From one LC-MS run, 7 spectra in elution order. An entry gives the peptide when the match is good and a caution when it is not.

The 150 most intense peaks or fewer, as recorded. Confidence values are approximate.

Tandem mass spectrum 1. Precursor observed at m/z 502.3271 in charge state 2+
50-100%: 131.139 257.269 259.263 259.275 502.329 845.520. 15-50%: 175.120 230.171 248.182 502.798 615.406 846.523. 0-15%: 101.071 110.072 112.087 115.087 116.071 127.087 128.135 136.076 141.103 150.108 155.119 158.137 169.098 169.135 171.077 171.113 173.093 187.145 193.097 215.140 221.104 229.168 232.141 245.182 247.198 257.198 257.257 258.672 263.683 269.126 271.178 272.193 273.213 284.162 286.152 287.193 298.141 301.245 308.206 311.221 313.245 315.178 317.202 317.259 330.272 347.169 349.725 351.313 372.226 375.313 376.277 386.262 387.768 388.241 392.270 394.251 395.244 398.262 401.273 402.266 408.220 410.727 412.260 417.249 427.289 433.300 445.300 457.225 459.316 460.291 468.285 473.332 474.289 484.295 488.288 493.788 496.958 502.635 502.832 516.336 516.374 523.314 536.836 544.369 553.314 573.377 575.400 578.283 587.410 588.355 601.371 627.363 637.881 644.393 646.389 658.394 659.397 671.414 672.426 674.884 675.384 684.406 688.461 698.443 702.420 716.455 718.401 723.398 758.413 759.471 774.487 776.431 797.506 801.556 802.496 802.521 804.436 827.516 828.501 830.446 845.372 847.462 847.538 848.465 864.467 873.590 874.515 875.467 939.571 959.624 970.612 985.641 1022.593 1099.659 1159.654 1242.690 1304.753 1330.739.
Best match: K(tmt)SVATIR
Conf.: 0.35
Close rivals: anything else (prob. 0.65)
Ions assigned: 112.087 = imm. R-17, 128.135 = tag reporter, 131.139 = tag reporter, 175.120 = y1, 230.171 = tag ion, 271.178 = y2-17, 308.206 = b4^2, 330.272 = a1, 349.725 = b5-18^2, 372.226 = y3-17, 427.289 = b2-18, 445.300 = b2, 460.291 = y4, 502.329 = precursor^2, 502.832 = precursor^2+i, 516.374 = a3, 544.369 = b3, 587.410 = a4, 615.406 = b4, 646.389 = y6, 688.461 = a5, 698.443 = b5-18, 716.455 = b5

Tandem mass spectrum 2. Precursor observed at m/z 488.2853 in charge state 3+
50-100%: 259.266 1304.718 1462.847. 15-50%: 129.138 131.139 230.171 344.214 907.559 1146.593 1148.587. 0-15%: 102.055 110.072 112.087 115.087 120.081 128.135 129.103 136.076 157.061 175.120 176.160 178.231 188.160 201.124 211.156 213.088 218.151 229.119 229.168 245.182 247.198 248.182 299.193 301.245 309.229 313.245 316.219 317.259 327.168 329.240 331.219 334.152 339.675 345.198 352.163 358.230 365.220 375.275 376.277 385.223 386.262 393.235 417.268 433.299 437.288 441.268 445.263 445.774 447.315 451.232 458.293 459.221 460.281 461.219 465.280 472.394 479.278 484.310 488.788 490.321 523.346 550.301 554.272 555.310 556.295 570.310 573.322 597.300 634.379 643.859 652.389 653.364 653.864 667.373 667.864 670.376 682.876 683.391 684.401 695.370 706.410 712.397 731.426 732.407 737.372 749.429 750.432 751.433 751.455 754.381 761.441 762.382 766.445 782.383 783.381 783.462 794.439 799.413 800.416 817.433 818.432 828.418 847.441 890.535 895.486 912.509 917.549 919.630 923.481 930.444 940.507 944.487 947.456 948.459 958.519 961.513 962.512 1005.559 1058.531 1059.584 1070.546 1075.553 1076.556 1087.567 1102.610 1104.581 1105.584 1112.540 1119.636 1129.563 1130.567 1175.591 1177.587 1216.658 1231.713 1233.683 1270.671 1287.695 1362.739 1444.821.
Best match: (tmt)-NPDRVEFK(tmt)
Conf.: 0.99
Close rivals: -
Ions assigned: 102.055 = imm. E, 112.087 = imm. R-17, 120.081 = imm. F, 128.135 = tag reporter, 129.138 = tag reporter, 131.139 = tag reporter, 230.171 = tag ion, 316.219 = a1, 344.214 = b1, 376.277 = y1, 385.223 = internal-RVE, 441.268 = b2, 445.774 = y5-17^2, 523.346 = y2, 556.295 = b3, 597.300 = internal-PDRVE, 634.379 = y3-18, 652.389 = y3, 684.401 = a4, 695.370 = b4-17, 712.397 = b4, 751.455 = y4, 794.439 = b5-17, 890.535 = y5-17, 907.559 = y5, 912.509 = a6, 923.481 = b6-17, 940.507 = b6, 1005.559 = y6-17, 1059.584 = a7, 1070.546 = b7-17, 1087.567 = b7, 1102.610 = y7-17, 1119.636 = y7, 1462.847 = precursor

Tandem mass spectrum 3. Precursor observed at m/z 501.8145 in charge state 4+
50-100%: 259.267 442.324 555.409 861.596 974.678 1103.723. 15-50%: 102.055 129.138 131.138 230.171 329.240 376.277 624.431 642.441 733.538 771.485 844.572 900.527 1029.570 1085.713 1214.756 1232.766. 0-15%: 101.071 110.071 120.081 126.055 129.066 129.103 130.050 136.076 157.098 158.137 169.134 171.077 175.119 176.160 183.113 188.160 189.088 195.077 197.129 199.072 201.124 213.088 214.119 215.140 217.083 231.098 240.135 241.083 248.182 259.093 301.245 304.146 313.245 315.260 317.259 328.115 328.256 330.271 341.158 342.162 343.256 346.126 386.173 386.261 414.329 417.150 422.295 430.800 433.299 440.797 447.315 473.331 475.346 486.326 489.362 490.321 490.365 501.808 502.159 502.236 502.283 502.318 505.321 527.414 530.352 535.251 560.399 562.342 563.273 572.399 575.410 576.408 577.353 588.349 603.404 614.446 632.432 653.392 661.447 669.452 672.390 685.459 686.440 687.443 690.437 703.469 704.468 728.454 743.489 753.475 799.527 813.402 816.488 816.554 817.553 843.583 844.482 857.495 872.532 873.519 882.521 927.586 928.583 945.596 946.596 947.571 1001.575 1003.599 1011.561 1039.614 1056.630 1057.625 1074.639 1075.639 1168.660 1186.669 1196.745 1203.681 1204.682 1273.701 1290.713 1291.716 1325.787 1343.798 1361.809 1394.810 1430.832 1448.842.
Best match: (tmt)-VLISEEEIQK(tmt)K(tmt) as its M+1 isotope
Conf.: 0.99
Close rivals: -
Ions assigned: 101.071 = imm. Q, 102.055 = imm. E, 129.138 = tag reporter, 131.138 = tag reporter, 183.113 = internal-IS-18, 189.088 = internal-SE-28, 199.072 = internal-SE-18, 201.124 = internal-IS, 217.083 = internal-SE, 230.171 = tag ion, 231.098 = internal-EE-28, 241.083 = internal-EE-18, 259.093 = internal-EE, 301.245 = a1, 328.115 = internal-SEE-18, 329.240 = b1, 346.126 = internal-SEE, 376.277 = y1, 414.329 = a2, 442.324 = b2, 486.326 = internal-QK(tmt), 527.414 = a3, 555.409 = b3, 614.446 = a4, 624.431 = b4-18, 642.441 = b4, 728.454 = internal-EIQK(tmt), 733.538 = y2, 743.489 = a5, 753.475 = b5-18, 771.485 = b5, 843.583 = y3-18, 844.572 = y3-17, 861.596 = y3, 872.532 = a6, 882.521 = b6-18, 900.527 = b6, 974.678 = y4, 1001.575 = a7, 1011.561 = b7-18, 1029.570 = b7, 1085.713 = y5-18, 1103.723 = y5, 1214.756 = y6-18, 1232.766 = y6, 1343.798 = y7-18, 1361.809 = y7, 1430.832 = y8-18, 1448.842 = y8

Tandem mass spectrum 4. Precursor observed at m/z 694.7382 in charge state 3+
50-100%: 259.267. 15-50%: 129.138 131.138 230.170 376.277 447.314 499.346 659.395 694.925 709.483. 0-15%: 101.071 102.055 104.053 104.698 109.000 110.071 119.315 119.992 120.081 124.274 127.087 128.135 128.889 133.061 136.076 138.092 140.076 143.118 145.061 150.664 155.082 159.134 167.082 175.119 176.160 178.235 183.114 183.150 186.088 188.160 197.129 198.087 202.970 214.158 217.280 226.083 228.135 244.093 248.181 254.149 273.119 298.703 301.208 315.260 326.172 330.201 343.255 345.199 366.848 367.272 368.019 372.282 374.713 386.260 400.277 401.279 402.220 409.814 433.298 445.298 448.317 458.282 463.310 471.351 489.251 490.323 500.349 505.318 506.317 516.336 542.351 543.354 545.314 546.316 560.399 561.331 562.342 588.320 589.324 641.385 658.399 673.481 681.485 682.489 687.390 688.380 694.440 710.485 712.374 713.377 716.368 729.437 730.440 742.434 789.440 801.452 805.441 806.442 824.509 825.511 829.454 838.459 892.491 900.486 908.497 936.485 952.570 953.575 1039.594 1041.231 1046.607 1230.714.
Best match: (tmt)-GIVPIDQSGQVVPN(deam)AK(tmt) as its M+1 isotope
Conf.: 0.90
Close rivals: -
Ions assigned: 101.071 = imm. Q, 128.135 = tag reporter, 129.138 = tag reporter, 131.138 = tag reporter, 230.170 = tag ion, 273.119 = internal-QSG, 326.172 = internal-PID, 330.201 = y4^2, 372.282 = a2, 376.277 = y1, 400.277 = b2, 401.279 = b2+i, 447.314 = y2, 448.317 = y2+i, 471.351 = a3, 499.346 = b3, 500.349 = b3+i, 545.314 = y3-17, 546.316 = y3-17+i, 562.342 = y3, 641.385 = y4-18, 659.395 = y4, 681.485 = a5, 682.489 = a5+i, 709.483 = b5, 710.485 = b5+i, 824.509 = b6, 825.511 = b6+i, 952.570 = b7, 953.575 = b7+i, 1039.594 = b8

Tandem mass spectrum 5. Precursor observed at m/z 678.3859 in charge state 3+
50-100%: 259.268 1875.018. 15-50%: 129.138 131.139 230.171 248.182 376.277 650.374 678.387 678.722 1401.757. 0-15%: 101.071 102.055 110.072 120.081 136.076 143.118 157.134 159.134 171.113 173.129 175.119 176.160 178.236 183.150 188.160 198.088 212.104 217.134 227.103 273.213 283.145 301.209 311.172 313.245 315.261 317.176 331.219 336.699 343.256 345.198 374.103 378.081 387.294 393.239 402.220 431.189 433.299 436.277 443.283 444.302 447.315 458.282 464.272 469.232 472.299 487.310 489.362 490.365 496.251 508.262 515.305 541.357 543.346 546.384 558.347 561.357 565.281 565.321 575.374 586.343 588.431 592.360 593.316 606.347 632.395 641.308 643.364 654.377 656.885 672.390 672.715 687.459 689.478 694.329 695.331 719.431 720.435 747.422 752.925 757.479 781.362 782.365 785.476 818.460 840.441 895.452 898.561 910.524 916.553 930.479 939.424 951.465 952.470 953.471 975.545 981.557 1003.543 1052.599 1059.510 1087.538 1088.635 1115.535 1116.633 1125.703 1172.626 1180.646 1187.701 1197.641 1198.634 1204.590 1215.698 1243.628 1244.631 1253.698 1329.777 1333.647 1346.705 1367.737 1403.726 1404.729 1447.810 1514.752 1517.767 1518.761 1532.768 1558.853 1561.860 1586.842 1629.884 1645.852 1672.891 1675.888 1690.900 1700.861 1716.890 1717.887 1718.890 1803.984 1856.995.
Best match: (tmt)-IEGGGPIGAIVADANAK(tmt) with a sodium ion in place of a proton (+21.982 Da) (unlocalised)
Conf.: 0.90
Close rivals: -
Ions assigned: 102.055 = imm. E, 129.138 = tag reporter, 131.139 = tag reporter, 230.171 = tag ion, 315.261 = a1, 343.256 = b1, 376.277 = y1, 444.302 = a2, 447.315 = y2, 472.299 = b2, 543.346 = y3-18, 558.347 = a4, 561.357 = y3, 586.343 = b4, 632.395 = y4, 643.364 = b5, 672.390 = precursor-18^3, 672.715 = precursor-17^3, 678.387 = precursor^3, 678.722 = precursor^3+i, 752.925 = y14^2, 840.441 = y6, 910.524 = b8, 981.557 = b9, 1052.599 = y8, 1180.646 = y10, 1401.757 = b13, 1447.810 = y13, 1558.853 = a15, 1561.860 = y15, 1586.842 = b15, 1672.891 = y16-18, 1690.900 = y16

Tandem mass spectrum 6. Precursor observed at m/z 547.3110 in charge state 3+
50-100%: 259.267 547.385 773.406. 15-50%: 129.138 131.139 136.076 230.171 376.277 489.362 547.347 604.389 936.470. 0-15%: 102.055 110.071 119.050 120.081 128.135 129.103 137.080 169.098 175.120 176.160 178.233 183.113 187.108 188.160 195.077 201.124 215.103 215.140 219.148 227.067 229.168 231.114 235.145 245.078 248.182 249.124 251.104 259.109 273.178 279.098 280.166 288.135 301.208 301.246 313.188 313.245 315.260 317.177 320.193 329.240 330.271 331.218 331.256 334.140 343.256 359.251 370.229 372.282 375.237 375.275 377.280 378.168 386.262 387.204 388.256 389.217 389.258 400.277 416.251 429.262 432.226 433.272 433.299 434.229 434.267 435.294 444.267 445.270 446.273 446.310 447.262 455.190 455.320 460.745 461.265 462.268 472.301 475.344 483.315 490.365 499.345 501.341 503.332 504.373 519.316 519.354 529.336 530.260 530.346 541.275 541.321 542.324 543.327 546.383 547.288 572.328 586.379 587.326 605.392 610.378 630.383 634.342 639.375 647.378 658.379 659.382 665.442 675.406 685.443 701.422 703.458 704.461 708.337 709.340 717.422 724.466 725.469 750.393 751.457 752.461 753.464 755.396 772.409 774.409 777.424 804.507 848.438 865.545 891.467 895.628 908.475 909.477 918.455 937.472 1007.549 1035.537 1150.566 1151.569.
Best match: (tmt)-WLEDYVDLK(tmt) as its M+1 isotope
Conf.: 0.99
Close rivals: -
Ions assigned: 102.055 = imm. E, 128.135 = tag reporter, 129.138 = tag reporter, 131.139 = tag reporter, 136.076 = imm. Y, 137.080 = imm. Y+i, 187.108 = internal-VD-28, 215.103 = internal-VD, 227.067 = internal-ED-18, 230.171 = tag ion, 245.078 = internal-ED, 251.104 = internal-DY-28, 279.098 = internal-DY, 359.251 = y1-17, 376.277 = y1, 377.280 = y1+i, 378.168 = internal-DYV, 388.256 = a1, 389.258 = a1+i, 416.251 = b1, 489.362 = y2, 490.365 = y2+i, 501.341 = a2, 529.336 = b2, 586.379 = y3-18, 604.389 = y3, 605.392 = y3+i, 630.383 = a3, 658.379 = b3, 659.382 = b3+i, 685.443 = y4-18, 703.458 = y4, 704.461 = y4+i, 755.396 = b4-18, 773.406 = b4, 774.409 = b4+i, 908.475 = a5, 909.477 = a5+i, 918.455 = b5-18, 936.470 = b5, 937.472 = b5+i, 1007.549 = a6, 1035.537 = b6, 1150.566 = b7, 1151.569 = b7+i

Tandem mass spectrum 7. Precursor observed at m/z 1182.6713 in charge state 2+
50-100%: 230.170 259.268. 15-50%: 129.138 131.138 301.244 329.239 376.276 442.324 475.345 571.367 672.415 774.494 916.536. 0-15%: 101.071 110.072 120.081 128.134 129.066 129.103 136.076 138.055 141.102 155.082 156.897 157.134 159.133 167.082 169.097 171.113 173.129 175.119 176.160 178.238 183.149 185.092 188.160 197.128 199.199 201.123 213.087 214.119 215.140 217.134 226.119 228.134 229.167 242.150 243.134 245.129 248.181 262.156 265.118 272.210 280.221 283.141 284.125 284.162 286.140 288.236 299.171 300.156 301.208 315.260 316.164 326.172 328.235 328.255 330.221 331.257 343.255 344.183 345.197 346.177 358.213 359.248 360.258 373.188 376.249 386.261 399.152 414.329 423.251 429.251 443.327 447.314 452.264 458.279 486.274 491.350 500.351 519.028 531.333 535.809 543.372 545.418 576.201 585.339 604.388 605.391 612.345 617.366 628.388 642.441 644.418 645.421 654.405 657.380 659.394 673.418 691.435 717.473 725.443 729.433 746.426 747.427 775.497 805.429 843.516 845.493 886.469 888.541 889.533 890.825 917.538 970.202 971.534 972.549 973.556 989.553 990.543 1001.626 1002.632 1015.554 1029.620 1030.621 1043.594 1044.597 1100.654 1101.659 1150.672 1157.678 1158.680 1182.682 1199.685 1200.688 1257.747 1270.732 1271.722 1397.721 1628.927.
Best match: (tmt)-VIETPFIAGVAM(ox)DGIEVK(tmt) as its M+1 isotope
Conf.: 0.99
Close rivals: -
Ions assigned: 101.071 = internal-AG-28, 120.081 = imm. F, 128.134 = tag reporter, 129.066 = internal-AG, 129.138 = tag reporter, 131.138 = tag reporter, 171.113 = internal-VA, 215.140 = internal-IE-28, 217.134 = internal-PF-28, 228.134 = internal-AGV, 230.170 = tag ion, 242.150 = internal-IAG, 243.134 = internal-IE, 245.129 = internal-PF, 286.140 = internal-DGI, 299.171 = internal-AGVA, 300.156 = internal-GIE, 301.244 = a1, 326.172 = internal-IET-18, 329.239 = b1, 344.183 = internal-IET, 346.177 = internal-TPF, 358.213 = internal-PFI, 359.248 = y1-17, 376.276 = y1, 414.329 = a2, 429.251 = internal-PFIA, 442.324 = b2, 443.327 = b2+i, 475.345 = y2, 486.274 = internal-PFIAG, 543.372 = a3, 571.367 = b3, 585.339 = internal-PFIAGV, 604.388 = y3, 605.391 = y3+i, 644.418 = a4, 645.421 = a4+i, 654.405 = b4-18, 672.415 = b4, 673.418 = b4+i, 717.473 = y4, 774.494 = y5, 775.497 = y5+i, 888.541 = a6, 916.536 = b6, 917.538 = b6+i, 1001.626 = a7, 1002.632 = a7+i, 1029.620 = b7, 1030.621 = b7+i, 1043.594 = y8-64, 1044.597 = y8-64+i, 1100.654 = b8, 1101.659 = b8+i, 1157.678 = b9, 1158.680 = b9+i, 1199.685 = y10-64, 1200.688 = y10-64+i

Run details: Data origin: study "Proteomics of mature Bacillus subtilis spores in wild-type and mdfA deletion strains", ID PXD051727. Sample source (organism): Bacillus subtilis PY79. Experimental condition: strain: PY79; material: mature spores; extract: high pH reversed-phase peptide fraction; fraction: 4. The enzyme used for digestion was trypsin. Mass spectrometer: Orbitrap Fusion.